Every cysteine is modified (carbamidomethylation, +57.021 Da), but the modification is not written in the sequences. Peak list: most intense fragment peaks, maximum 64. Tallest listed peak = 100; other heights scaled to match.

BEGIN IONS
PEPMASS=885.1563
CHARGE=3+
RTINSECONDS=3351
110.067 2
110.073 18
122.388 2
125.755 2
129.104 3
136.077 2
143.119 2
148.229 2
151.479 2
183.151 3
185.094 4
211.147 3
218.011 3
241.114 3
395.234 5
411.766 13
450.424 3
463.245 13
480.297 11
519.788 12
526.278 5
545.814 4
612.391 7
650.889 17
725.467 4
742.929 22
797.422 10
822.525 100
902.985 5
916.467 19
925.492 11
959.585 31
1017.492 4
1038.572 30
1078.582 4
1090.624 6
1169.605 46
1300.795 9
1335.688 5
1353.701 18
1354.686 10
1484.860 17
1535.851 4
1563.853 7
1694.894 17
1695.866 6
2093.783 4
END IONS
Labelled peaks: imm. H (110.073); internal PI-28 (183.151); internal PS (185.094); internal PI (211.147); internal PSPI (395.234); y7^2 (411.766); b8^2 (463.245); y8^2 (480.297); b9^2 (519.788); y9^2 (545.814); y5 (612.391); y11^2 (650.889); y6 (725.467); y13^2 (742.929); b7 (797.422); y7 (822.525); b16^2 (916.467); b8 (925.492); y8 (959.585); b9 (1038.572); y9 (1090.624); b10 (1169.605); b12-18 (1335.688); b12 (1353.701); y13 (1484.860); b14 (1563.853); b15 (1694.894)
Peptide matches:
  (-17.03)-QESTRVIQLMPSPIMHPLILNPR, strong
Mods: cyclisation to pyroglutamate on the N-terminus | Elemental formula: C118H197N33O32S2 | Calculated mass: 2652.4244 Da | Intensity explained: 86% | From protein: Transcription factor ETV6 (ETV6, P41212) | Protein's organism: Homo sapiens

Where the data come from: Sample source (organism): Homo sapiens. Proteins were subjected to digestion with trypsin. MS2 fragmentation method: HCD.